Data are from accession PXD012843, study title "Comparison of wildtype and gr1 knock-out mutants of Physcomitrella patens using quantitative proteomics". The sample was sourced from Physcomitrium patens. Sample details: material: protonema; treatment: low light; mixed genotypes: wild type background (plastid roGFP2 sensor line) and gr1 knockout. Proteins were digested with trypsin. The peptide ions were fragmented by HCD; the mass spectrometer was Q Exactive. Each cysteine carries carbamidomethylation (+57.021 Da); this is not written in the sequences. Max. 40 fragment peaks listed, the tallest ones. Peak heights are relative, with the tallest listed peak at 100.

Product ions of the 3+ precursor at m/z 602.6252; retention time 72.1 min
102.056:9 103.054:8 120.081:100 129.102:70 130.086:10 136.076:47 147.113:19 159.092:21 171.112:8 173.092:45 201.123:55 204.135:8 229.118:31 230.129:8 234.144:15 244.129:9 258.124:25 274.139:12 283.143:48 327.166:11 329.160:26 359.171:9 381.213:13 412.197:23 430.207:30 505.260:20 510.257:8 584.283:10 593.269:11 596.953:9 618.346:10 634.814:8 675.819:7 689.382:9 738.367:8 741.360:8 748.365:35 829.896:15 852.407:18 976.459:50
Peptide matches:
#1 FYKEEEKNDIEFSK [very high, 99%]
Mods: none
Chemical formula: C82H120N18O28
Precursor error: +1.0 ppm
Explained intensity: 48%
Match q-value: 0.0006
Observed mass: 1804.854 Da
What each peak is: 102.056 = imm E, 120.081 = imm F, 129.102 = y1-H2O, 130.086 = y1-NH3, 136.076 = imm Y, 147.113 = y1, 234.144 = y2, 283.143 = a2, 381.213 = y3, 510.257 = y4, 596.953 = precursor-NH3(3+), 738.367 = y6, 748.365 = y12(2+), 829.896 = y13(2+), 852.407 = y7